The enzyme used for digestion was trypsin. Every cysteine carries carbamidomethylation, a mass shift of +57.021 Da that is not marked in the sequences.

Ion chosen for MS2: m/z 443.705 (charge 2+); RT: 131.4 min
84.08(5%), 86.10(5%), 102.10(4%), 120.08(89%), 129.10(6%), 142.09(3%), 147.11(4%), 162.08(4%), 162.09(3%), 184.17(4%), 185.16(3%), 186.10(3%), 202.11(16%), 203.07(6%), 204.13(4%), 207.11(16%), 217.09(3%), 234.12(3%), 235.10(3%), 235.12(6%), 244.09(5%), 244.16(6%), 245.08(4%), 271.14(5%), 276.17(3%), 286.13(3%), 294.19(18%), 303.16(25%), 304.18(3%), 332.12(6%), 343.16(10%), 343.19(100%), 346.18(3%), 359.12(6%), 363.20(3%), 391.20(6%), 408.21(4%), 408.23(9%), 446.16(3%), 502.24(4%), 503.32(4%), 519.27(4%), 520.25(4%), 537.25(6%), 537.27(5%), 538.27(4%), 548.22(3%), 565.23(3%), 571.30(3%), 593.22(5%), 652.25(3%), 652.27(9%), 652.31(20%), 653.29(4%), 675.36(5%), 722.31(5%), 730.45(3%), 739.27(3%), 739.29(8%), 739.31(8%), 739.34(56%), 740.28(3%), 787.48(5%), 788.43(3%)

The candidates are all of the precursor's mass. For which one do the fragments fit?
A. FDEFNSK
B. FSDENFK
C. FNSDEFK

B
Matched b and y fragment ions: 3 for A, 9 for B and 6 for C.

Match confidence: near certain
Labelled peaks: 147.11 -> y1, 294.19 -> y2, 408.23 -> y3, 537.27 -> y4, 652.31 -> y5, 739.34 -> y6, 235.10 -> b2, 593.22 -> b5, 740.28 -> b6, 129.10 -> y1-H2O, 276.17 -> y2-H2O, 391.20 -> y3-NH3, 519.27 -> y4-H2O, 520.25 -> y4-NH3, 722.31 -> y6-NH3, 207.11 -> a2, 565.23 -> a5, 203.07 -> internal SD, 217.09 -> internal DE-CO, 244.09 -> internal EN, 245.08 -> internal DE, 332.12 -> internal SDE, 359.12 -> internal DEN, 446.16 -> internal SDEN, 84.08 -> imm(K-NH3), 120.08 -> imm(F)